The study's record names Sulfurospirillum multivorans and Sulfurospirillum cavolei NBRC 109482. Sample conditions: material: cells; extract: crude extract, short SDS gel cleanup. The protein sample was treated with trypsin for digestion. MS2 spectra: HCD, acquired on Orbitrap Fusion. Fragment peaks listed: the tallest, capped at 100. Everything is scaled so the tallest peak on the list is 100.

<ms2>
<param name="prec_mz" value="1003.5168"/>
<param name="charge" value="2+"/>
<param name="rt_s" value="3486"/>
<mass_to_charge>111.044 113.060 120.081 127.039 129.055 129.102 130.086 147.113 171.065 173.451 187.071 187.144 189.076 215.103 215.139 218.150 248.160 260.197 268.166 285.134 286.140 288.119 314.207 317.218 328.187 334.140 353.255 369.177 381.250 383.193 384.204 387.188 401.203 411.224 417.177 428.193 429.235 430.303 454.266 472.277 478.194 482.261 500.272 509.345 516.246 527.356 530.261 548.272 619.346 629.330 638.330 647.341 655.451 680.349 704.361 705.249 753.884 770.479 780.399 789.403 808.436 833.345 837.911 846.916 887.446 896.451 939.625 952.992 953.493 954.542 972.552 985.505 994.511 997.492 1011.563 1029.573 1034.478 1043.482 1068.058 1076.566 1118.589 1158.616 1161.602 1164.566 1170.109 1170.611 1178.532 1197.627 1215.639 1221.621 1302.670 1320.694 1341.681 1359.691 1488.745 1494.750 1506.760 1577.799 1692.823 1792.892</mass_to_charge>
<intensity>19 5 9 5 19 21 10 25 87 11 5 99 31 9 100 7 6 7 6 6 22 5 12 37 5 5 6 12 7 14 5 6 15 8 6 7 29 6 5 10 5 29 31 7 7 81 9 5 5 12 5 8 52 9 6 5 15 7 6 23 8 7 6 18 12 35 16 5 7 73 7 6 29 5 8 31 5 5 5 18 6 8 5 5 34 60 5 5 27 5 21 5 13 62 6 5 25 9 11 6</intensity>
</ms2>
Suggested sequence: TIVDAFGSGEGW[+15.9949]DKPIGLK [90%]
Chemical formula: C91H140N22O29
Mass error: +1.7 ppm
Matched intensity: 69%
Bonds covered: 18 of 18
Organism: Sulfurospirillum multivorans
Assignments:
215.139 b2
187.144 a2
527.356 y5
954.542 y8-H2O
1359.691 y13
655.451 y6
317.218 y3
896.451 y17^2+
1029.573 y9
500.272 b5
994.511 parent-H2O^2+
482.261 b5-H2O
429.235 b4
1215.639 y11
1506.760 y14
147.113 y1
789.403 y15^2+
286.140 internal VDA
129.102 y1-H2O
1302.670 y12
846.916 y16^2+
753.884 y14^2+
1341.681 y13-H2O
314.207 b3
887.446 y17-H2O^2+
629.330 b6-H2O
1692.823 y16
130.086 y1-NH3
472.277 a5
215.103 internal VD
680.349 y13^2+
1577.799 y15
120.081 immonium F
647.341 b6
1011.563 y9-H2O
1158.616 y10
411.224 b4-H2O
770.479 y7
953.493 y18^2+ isotope
972.552 y8
381.250 internal PIGL
260.197 y2
430.303 y4
268.166 internal PIG
1488.745 y14-H2O
704.361 b7
837.911 y16-H2O^2+
780.399 y15-H2O^2+
619.346 a6
328.187 internal IVD
1197.627 y11-H2O
952.992 y18^2+
454.266 internal DKPI
1034.478 b11
187.071 internal DA
334.140 internal DAF